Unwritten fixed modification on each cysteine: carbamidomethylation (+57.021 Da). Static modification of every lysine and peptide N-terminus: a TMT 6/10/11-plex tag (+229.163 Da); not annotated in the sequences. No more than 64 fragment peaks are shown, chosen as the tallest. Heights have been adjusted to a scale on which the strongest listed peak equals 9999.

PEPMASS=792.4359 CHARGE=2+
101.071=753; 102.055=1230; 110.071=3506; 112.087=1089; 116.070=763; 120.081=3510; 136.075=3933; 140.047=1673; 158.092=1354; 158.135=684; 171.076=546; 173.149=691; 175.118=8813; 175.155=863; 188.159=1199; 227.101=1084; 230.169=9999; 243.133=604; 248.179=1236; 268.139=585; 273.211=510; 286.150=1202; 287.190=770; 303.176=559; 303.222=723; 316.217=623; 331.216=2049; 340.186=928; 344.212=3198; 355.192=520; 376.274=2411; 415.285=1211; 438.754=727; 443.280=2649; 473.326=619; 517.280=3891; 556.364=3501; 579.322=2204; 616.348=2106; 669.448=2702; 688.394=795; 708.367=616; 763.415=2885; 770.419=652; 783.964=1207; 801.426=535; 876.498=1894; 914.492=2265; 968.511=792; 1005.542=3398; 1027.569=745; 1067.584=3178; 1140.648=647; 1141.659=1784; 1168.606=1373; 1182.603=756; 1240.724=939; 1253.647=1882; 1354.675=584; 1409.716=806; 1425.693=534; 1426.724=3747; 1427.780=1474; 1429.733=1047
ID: TADVFLEYIQR
Confidence in the match: 99%
Mods: only the fixed ones | Molecular formula: C70[13C]4H115N16[15N]O21 | Calculated mass: 1582.8558 Da | Error: +0.9 ppm | Intensity explained: 54% | Backbone bonds with an ion: 10 of 10 | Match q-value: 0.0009 | Protein's organism: Nematostella vectensis
Ion assignments:
101.071=753 [immonium Q]; 102.055=1230 [immonium E]; 110.071=3506 [none]; 112.087=1089 [immonium R-NH3]; 116.070=763 [none]; 120.081=3510 [immonium F]; 136.075=3933 [immonium Y]; 140.047=1673 [none]; 158.092=1354 [y(1)-NH3]; 158.135=684 [none]; 171.076=546 [none]; 173.149=691 [none]; 175.118=8813 [y(1)]; 175.155=863 [none]; 188.159=1199 [none]; 227.101=1084 [none]; 230.169=9999 [tag ion]; 243.133=604 [int(LE)]; 248.179=1236 [none]; 268.139=585 [none]; 273.211=510 [none]; 286.150=1202 [y(2)-NH3]; 287.190=770 [none]; 303.176=559 [y(2)]; 303.222=723 [a(1)]; 316.217=623 [none]; 331.216=2049 [b(1)]; 340.186=928 [none]; 344.212=3198 [none]; 355.192=520 [none]; 376.274=2411 [none]; 415.285=1211 [none]; 438.754=727 [none]; 443.280=2649 [none]; 473.326=619 [none]; 517.280=3891 [b(3)]; 556.364=3501 [none]; 579.322=2204 [y(4)]; 616.348=2106 [b(4)]; 669.448=2702 [none]; 688.394=795 [none]; 708.367=616 [y(5)]; 763.415=2885 [b(5)]; 770.419=652 [none]; 783.964=1207 [none]; 801.426=535 [none]; 876.498=1894 [b(6)]; 914.492=2265 [none]; 968.511=792 [y(7)]; 1005.542=3398 [b(7)]; 1027.569=745 [none]; 1067.584=3178 [y(8)]; 1140.648=647 [none]; 1141.659=1784 [none]; 1168.606=1373 [b(8)]; 1182.603=756 [y(9)]; 1240.724=939 [none]; 1253.647=1882 [y(10)]; 1354.675=584 [none]; 1409.716=806 [none]; 1425.693=534 [none]; 1426.724=3747 [none]; 1427.780=1474 [none]; 1429.733=1047 [none]

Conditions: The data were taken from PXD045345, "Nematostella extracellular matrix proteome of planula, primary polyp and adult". organism=Nematostella vectensis. Recorded for this sample: material: decellularized mesoglea (extracellular matrix). Cleaved with trypsin. MS used: Q Exactive.